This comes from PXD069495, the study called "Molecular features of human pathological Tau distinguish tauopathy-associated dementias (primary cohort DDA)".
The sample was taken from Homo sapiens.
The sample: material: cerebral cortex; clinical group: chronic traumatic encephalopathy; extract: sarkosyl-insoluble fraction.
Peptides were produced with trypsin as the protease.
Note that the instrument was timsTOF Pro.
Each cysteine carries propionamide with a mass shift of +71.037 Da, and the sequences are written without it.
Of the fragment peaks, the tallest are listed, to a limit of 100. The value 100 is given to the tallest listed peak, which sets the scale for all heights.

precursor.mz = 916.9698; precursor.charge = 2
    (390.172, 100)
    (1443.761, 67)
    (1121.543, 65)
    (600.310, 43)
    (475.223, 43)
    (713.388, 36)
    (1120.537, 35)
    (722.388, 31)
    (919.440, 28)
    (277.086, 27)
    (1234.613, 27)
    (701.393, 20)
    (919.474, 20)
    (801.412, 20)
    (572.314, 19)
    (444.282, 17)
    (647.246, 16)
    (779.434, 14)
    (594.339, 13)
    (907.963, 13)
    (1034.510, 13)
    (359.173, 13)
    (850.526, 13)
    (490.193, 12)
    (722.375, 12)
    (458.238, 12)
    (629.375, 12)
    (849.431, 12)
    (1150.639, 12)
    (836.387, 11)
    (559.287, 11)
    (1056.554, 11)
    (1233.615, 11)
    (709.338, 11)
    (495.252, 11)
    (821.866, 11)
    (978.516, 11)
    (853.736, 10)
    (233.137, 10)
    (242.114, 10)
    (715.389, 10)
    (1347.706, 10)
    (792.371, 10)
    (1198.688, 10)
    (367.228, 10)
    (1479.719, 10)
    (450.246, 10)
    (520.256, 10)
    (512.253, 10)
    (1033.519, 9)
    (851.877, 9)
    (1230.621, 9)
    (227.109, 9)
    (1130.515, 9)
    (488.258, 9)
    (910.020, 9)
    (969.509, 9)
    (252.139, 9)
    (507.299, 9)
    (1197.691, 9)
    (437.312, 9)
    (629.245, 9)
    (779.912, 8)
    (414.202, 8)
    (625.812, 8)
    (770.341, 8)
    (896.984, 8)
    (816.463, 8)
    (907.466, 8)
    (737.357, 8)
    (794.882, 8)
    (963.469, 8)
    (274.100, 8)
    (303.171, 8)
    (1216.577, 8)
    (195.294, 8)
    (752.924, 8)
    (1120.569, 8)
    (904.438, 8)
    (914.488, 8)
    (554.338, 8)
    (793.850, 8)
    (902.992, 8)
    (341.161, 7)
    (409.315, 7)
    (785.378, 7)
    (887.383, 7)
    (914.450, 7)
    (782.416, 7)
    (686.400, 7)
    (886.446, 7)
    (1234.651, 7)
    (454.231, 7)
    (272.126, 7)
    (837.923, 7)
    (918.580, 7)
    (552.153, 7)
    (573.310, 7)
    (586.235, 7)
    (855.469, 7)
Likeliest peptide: M[+15.9949]ELPIISNAM[+15.9949]LIGDQR 99%
Mods: oxidation on M1 and oxidation on M10 | Calculated mass: 1831.9172 Da | Mass error: +4.3 ppm | Matched intensity: 38% | Bonds covered: 8 of 15 | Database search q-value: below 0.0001
Annotation: b3 390.172 | y13 1443.761 | b5 600.310 | y4 475.223 | b6 713.388 | y10 1120.537 | y13^2 722.388 | b2 277.086 | y6 701.393 | y8 919.474 | a5 572.314 | precursor-H2O^2 907.963 | y11 1233.615 | y9 1033.519 | y9-CH4SO 969.509 | int LPII 437.312 | y11-NH3 1216.577 | b8 914.450 | b7-H2O 782.416 | y8-CH4SO 855.469